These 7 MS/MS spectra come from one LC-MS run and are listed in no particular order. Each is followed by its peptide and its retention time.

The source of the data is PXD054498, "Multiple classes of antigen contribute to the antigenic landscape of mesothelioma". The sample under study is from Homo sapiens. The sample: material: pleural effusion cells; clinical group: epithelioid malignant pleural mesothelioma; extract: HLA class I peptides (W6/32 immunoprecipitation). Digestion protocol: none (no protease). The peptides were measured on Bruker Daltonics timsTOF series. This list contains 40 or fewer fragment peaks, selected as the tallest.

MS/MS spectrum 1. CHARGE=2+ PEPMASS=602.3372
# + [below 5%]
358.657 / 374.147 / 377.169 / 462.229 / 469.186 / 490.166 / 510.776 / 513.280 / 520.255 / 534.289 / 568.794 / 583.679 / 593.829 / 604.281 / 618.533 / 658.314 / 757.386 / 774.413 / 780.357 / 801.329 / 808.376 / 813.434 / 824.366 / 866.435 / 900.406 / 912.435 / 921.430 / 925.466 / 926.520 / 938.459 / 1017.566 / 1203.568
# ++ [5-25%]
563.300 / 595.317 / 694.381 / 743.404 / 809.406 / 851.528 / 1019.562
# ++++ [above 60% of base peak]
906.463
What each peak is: {"y5": 595.317, "y6 +V": 694.381, "y7 +D": 809.406, "y8 +P": 906.463, "y9 +L": 1019.562, "precursor-NH3++": 593.829}
Proposed sequence: LALPDVSLGRY 0.99
Recorded at 43.4 min

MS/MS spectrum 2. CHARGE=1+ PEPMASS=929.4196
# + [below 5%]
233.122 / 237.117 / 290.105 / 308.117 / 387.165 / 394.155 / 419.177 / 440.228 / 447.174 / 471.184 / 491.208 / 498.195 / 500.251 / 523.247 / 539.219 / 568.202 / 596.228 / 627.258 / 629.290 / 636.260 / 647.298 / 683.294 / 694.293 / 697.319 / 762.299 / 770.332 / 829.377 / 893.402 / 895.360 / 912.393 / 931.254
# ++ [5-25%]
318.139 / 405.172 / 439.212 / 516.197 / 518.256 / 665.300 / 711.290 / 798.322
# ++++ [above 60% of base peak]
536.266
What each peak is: {"y4": 439.212, "y5 +P": 536.266, "y6 +E": 665.300, "b3 +TYE": 394.155, "b4 +P": 491.208, "b6 +YG": 711.290, "b7 +S": 798.322, "y5-H2O": 518.256, "y6-H2O": 647.298, "b5-H2O": 636.260, "a2": 237.117, "a6": 683.294, "a7": 770.332, "precursor-NH3": 912.393, "YGS-H2O internal": 290.105, "YGS internal": 308.117, "PYG internal": 318.139, "PYGS internal": 405.172}
Proposed sequence: TYEPYGSL 0.99
Recorded at 26.2 min

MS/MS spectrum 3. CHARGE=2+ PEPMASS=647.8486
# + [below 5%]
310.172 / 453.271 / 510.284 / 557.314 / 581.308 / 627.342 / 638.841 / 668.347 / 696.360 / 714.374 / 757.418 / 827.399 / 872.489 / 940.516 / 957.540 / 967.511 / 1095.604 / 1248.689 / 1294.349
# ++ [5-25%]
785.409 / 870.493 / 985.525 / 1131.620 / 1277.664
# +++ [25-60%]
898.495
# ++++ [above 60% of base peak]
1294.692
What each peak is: {"y2 +KY": 310.172, "y4 +LS": 510.284, "y6 +SA": 668.347, "b5": 627.342, "b6 +S": 714.374, "b7 +A": 785.409, "b8 +L": 898.495, "b9 +S": 985.525, "b10++ +K": 557.314, "b6-H2O": 696.360, "b9-H2O": 967.511, "b10-H2O": 1095.604, "a7": 757.418, "a8": 870.493, "a9": 957.540, "precursor-H2O++": 638.841, "precursor": 1294.692}
Proposed sequence: RLLEDSALSKY 0.99
Recorded at 22.7 min

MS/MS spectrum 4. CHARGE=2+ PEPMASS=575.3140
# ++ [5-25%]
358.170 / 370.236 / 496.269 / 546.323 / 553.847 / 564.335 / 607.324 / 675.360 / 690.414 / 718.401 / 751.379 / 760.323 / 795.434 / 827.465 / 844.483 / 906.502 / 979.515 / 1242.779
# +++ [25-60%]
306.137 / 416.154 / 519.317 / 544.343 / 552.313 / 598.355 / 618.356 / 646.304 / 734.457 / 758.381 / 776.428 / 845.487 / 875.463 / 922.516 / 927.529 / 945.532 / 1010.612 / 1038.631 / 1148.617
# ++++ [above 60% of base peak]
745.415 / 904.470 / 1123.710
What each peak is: {"y2 +TW": 306.137, "y7": 922.516, "b5": 598.355, "b6 +F": 745.415, "b7 +V": 844.483, "b8 +T": 945.532, "y7-H2O": 904.470, "b7-NH3": 827.465, "b8-H2O": 927.529, "QLK internal": 370.236}
Proposed sequence: VQLKEFVTW 0.99
Recorded at 43.5 min

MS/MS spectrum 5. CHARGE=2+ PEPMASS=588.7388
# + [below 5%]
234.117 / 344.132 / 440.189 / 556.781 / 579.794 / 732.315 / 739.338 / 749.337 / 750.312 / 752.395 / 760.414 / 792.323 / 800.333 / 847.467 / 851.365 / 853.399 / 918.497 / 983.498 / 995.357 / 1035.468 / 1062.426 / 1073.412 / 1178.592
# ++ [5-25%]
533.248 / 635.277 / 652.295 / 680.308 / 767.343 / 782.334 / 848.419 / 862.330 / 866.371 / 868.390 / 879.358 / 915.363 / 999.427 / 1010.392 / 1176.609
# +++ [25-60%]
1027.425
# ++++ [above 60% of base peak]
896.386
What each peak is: {"y6": 800.333, "y7 +D": 915.363, "y8 +F": 1062.426, "b4": 533.248, "b5 +F": 680.308, "b6 +S": 767.343, "b7 +E": 896.386, "b8 +M": 1027.425, "y6-H2O": 782.334, "b6-H2O": 749.337, "b6-NH3": 750.312, "b7-NH3": 879.358, "b7-NH3++": 440.189, "b8-NH3": 1010.392, "a2": 234.117, "a6": 739.338, "a7": 868.390, "a8": 999.427}
Proposed sequence: NFDRFSEMM 0.99
Recorded at 32.9 min

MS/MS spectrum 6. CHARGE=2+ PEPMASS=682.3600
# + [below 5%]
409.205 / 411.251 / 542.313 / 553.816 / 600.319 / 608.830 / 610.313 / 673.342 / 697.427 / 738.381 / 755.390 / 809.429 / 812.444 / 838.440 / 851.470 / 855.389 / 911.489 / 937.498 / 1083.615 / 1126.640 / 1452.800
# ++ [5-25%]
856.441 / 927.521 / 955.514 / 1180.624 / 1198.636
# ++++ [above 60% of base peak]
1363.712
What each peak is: {"y3 +KDF": 409.205, "b6": 755.390, "b7 +T": 856.441, "b8 +V": 955.514, "b9 +K": 1083.615, "b9++": 542.313, "b10 +D": 1198.636, "y10-H2O++": 608.830, "b6-NH3": 738.381, "b7-H2O": 838.440, "b8-H2O": 937.498, "b10-H2O": 1180.624, "a8": 927.521, "precursor-H2O++": 673.342, "precursor": 1363.712}
Proposed sequence: EEIRNLTVKDF 0.99
Recorded at 25.3 min

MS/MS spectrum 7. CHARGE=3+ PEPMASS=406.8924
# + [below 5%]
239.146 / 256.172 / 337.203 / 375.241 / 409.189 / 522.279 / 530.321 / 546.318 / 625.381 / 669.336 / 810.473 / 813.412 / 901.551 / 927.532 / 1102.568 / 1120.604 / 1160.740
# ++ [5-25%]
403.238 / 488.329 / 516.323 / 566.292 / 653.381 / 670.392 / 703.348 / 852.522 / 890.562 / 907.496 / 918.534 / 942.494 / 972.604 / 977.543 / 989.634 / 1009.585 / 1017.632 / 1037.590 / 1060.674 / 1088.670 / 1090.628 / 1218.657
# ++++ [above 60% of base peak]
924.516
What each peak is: {"y4": 566.292, "y5 +H": 703.348, "b2 +VR": 256.172, "b3 +F": 403.238, "b4 +L": 516.323, "b5 +H": 653.381, "b7 +RD": 924.516, "b8 +I": 1037.590, "y8-NH3": 1102.568, "b2-NH3": 239.146, "b7-NH3": 907.496, "a3": 375.241, "a4": 488.329, "a5": 625.381, "a8": 1009.585, "precursor": 1218.657, "HRD internal": 409.189, "LHRD internal": 522.279}
Proposed sequence: VRFLHRDIY 0.99
Recorded at 20.9 min